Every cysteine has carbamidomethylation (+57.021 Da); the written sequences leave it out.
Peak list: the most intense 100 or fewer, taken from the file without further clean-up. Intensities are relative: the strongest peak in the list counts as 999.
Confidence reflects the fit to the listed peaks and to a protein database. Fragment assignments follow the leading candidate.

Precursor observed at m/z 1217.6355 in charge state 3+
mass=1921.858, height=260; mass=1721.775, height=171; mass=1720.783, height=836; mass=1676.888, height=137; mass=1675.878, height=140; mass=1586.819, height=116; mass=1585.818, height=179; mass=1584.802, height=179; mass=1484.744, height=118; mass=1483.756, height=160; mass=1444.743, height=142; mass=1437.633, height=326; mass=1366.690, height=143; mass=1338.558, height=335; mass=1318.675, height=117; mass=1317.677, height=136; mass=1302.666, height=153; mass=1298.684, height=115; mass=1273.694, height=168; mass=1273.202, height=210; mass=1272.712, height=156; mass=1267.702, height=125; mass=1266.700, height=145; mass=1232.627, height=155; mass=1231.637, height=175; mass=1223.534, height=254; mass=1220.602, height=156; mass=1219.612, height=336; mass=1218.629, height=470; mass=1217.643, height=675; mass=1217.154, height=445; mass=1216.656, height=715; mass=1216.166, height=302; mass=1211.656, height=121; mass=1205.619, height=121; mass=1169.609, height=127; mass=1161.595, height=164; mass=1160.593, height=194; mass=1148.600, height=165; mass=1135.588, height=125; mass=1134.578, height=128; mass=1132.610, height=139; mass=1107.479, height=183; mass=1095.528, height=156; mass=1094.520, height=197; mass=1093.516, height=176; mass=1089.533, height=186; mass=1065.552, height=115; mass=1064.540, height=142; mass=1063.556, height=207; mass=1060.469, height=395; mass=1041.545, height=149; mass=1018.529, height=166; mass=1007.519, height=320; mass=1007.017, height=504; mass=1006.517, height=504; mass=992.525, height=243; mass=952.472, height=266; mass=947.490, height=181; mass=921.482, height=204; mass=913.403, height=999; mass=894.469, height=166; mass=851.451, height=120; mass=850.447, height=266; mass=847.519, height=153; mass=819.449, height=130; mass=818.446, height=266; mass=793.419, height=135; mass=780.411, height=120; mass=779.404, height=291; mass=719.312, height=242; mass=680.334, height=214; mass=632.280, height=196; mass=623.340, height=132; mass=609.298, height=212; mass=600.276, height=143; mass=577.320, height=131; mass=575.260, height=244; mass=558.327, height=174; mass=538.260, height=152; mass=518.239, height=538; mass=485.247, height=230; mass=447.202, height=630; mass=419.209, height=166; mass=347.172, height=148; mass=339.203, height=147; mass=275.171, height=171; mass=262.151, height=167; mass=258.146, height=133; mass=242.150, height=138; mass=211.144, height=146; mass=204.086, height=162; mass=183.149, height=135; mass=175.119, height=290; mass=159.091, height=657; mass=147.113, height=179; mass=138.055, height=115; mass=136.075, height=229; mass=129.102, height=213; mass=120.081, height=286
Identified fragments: 120.081 is Imm-F, 129.102 is y_1-H2O, 136.075 is Imm-Y, 147.113 is y_1, 258.146 is y_2-NH3, 275.171 is y_2, 793.419 is y_6, 894.469 is y_7, 1018.529 is y_18-NH3^2, 1041.545 is y_8, 1107.479 is b_10, 1211.656 is y_10, 1272.712 is y_23^2, 1298.684 is y_11, 1483.756 is y_13, 1584.802 is y_14, 1585.818 is y_14 M+1, 1586.819 is y_14 M+2
Putative peptide: ASYDDIDDLVIPAPIQQLVTGQSGLFTQYNIQK
Reliability: 0.90
Close rivals: none found
PTMs: none
Precursor error: +9.1 ppm
Bond coverage: 10 of 32
Measured neutral mass: 3649.885 Da
Residues the ladder does not order: A1-V10, I11-V19, G21-Q22, G24-L25, Q28-I31

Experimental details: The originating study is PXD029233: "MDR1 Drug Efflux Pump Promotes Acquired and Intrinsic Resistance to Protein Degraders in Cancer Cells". Taxon: Homo sapiens. The sample: strain: SUM159; material: cancer cells; resistance: MZ1-resistant; extract: total proteome. Proteolysis was carried out with trypsin. Fragmentation by HCD.